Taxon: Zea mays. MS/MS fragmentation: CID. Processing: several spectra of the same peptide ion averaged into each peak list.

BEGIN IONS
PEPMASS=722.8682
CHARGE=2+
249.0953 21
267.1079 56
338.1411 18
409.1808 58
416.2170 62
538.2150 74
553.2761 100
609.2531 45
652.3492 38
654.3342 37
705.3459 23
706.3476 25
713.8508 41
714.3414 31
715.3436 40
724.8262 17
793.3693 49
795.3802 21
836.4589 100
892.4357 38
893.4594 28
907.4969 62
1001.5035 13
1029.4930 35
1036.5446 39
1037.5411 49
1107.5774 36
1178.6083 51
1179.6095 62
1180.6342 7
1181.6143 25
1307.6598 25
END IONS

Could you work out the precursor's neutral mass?
That works out to 1443.722 Da: (m/z − 1.00728) × 2.

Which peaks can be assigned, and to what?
{"416.2170": "y4", "553.2761": "y5", "652.3492": "y6", "836.4589": "y8", "907.4969": "y9", "1036.5446": "y10", "1107.5774": "y11", "1178.6083": "y12", "1307.6598": "y13", "654.3342": "y13^2", "267.1079": "b2", "338.1411": "b3", "409.1808": "b4", "538.2150": "b5", "609.2531": "b6", "793.3693": "b8", "892.4357": "b9", "1029.4930": "b10", "706.3476": "y7-NH3", "249.0953": "b2-H2O", "1001.5035": "a10", "713.8508": "precursor-H2O^2", "714.3414": "precursor-NH3^2", "1037.5411": "y10 13C", "1179.6095": "y12 13C"}

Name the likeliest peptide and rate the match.
HEAAEALAVHPSGR (99%)

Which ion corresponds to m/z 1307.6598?
m/z 1307.6598 is identified as y13, representing the last 13 residues (EAAEALAVHPSGR), charge 1+.

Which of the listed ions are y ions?
y4, y5, y6, y8, y9, y10, y11, y12 and y13.

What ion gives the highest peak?
The ion observed at m/z 836.4589 is y8. It represents the last 8 residues (LAVHPSGR), charge 1+.

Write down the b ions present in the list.
b2, b3, b4, b5, b6, b8, b9 and b10.